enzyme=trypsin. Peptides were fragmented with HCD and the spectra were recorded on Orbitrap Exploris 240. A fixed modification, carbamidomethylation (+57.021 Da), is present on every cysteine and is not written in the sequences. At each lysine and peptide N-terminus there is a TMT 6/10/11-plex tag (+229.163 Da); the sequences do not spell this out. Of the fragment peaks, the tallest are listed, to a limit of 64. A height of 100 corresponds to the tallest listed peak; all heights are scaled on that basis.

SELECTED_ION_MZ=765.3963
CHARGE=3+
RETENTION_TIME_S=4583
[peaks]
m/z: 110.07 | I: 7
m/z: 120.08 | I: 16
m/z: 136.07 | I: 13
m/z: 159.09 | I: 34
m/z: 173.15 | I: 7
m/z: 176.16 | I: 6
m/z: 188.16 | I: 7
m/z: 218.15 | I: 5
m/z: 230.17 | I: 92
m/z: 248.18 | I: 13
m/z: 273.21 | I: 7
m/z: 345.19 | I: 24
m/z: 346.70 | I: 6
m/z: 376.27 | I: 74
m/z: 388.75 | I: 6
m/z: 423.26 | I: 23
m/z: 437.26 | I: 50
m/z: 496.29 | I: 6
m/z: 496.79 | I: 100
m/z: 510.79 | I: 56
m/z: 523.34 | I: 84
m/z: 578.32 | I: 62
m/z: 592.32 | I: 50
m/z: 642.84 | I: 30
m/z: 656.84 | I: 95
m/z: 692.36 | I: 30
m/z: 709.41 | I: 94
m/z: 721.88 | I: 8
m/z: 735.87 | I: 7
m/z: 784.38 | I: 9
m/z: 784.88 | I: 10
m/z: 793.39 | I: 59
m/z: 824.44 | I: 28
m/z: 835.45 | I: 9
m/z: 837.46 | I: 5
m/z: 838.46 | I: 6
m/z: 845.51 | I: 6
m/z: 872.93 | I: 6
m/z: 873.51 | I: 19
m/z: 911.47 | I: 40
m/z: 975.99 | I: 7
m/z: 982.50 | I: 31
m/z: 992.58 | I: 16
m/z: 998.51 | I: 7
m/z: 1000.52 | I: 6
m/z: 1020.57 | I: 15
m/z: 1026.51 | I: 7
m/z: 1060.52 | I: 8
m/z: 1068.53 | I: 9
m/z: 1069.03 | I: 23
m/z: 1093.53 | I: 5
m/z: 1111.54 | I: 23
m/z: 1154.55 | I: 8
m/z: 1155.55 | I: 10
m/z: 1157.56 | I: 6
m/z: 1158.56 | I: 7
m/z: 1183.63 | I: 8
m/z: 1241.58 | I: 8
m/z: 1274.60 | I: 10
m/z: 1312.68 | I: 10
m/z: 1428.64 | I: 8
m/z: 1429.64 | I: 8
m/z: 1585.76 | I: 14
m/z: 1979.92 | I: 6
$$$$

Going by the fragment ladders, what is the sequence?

Precursor: m/z 765.3963; charge: 3+; neutral mass: 2293.167 Da.

y ladder (C-terminus first), start = water + proton (19.018):
y1 376.27: +357.25 = K(+229.16)
y2 523.34: +147.07 = F
y3 709.41: +186.07 = W
y4 824.44: +115.03 = D
y5 911.47: +87.03 = S
y6 982.50: +71.03 = A
y7 1111.54: +129.04 = E
y8 1274.60: +163.06 = Y
From the last y ion to the intact peptide (MH+): 1019.57 = unidentified residues

b series read N-terminus first; origin at a proton (1.007):
b1 345.19: +344.18 = D with the terminal +229.16
b ion 873.51: +528.32 = unidentified residues
b ion 1020.57: +147.06 = F
b ion 1183.63: +163.06 = Y
b ion 1312.68: +129.05 = E
b ion 1585.76: +273.08 = unidentified residues
The whole peptide (MH+ - H2O) lies 690.40 above the last b ion, matching unidentified residues

That gives D<gap 528.32>FYEASDWFK; these steps do not settle the rest.

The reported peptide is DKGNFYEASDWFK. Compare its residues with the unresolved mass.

528.32 = K[TMT6plex]GN (calculated 528.322)
Total: 2293.199 Da calculated, 2293.167 Da from the precursor.

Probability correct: 99%
Ion assignments:
376.27	y(1)+
523.34	y(2)+
709.41	y(3)+
824.44	y(4)+
911.47	y(5)+
982.50	y(6)+
1111.54	y(7)+
1274.60	y(8)+
345.19	b(1)+
873.51	b(4)+
437.26	b(4)++
1020.57	b(5)+
510.79	b(5)++
1183.63	b(6)+
592.32	b(6)++
1312.68	b(7)+
656.84	b(7)++
692.36	b(8)++
735.87	b(9)++
1585.76	b(10)+
793.39	b(10)++
346.70	y(3)-NH3++
1093.53	y(7)-H2O+
784.38	b(10)-H2O++
784.88	b(10)-NH3++
845.51	a(4)+
992.58	a(5)+
120.08	immonium F
136.07	immonium Y
159.09	immonium W
230.17	cleaved tag